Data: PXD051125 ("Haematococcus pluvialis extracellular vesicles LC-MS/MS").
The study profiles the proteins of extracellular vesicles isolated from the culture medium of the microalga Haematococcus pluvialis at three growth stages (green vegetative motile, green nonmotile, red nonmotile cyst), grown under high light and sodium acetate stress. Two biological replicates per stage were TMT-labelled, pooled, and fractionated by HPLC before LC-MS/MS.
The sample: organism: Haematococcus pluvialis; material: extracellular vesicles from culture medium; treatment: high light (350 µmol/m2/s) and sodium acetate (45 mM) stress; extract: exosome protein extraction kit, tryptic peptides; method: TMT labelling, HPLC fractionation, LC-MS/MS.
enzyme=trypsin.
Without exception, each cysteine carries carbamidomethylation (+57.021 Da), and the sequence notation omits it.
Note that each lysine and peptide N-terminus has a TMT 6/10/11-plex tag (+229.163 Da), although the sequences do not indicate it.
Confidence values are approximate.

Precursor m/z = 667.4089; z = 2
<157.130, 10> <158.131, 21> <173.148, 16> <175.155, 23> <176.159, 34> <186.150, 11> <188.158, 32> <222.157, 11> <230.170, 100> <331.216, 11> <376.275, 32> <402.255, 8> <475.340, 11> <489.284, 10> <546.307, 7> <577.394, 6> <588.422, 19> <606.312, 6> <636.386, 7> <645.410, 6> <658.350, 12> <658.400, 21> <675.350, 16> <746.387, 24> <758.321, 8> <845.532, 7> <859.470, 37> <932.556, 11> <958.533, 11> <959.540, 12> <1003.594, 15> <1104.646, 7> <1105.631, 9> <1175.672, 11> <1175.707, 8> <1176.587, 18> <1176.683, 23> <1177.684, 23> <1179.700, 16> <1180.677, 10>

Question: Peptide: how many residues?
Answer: Its length is 9 residues.

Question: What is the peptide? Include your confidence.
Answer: TASGEALVK (99%)

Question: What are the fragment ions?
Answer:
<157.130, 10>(n/a) <158.131, 21>(n/a) <173.148, 16>(n/a) <175.155, 23>(n/a) <176.159, 34>(n/a) <186.150, 11>(n/a) <188.158, 32>(n/a) <222.157, 11>(n/a) <230.170, 100>(whole tag) <331.216, 11>(b1) <376.275, 32>(y1) <402.255, 8>(b2) <475.340, 11>(y2) <489.284, 10>(b3) <546.307, 7>(b4) <577.394, 6>(n/a) <588.422, 19>(y3) <606.312, 6>(n/a) <636.386, 7>(n/a) <645.410, 6>(n/a) <658.350, 12>(n/a) <658.400, 21>(precursor-H2O^2) <675.350, 16>(b5) <746.387, 24>(b6) <758.321, 8>(n/a) <845.532, 7>(y6) <859.470, 37>(b7) <932.556, 11>(y7) <958.533, 11>(b8) <959.540, 12>(b8 13C) <1003.594, 15>(y8) <1104.646, 7>(n/a) <1105.631, 9>(n/a) <1175.672, 11>(n/a) <1175.707, 8>(n/a) <1176.587, 18>(n/a) <1176.683, 23>(n/a) <1177.684, 23>(n/a) <1179.700, 16>(n/a) <1180.677, 10>(n/a)

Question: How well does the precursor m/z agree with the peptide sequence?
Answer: m/z (calc) = 667.4082; error = +1.0 ppm.

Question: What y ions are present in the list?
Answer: y1, y2, y3, y6, y7 and y8.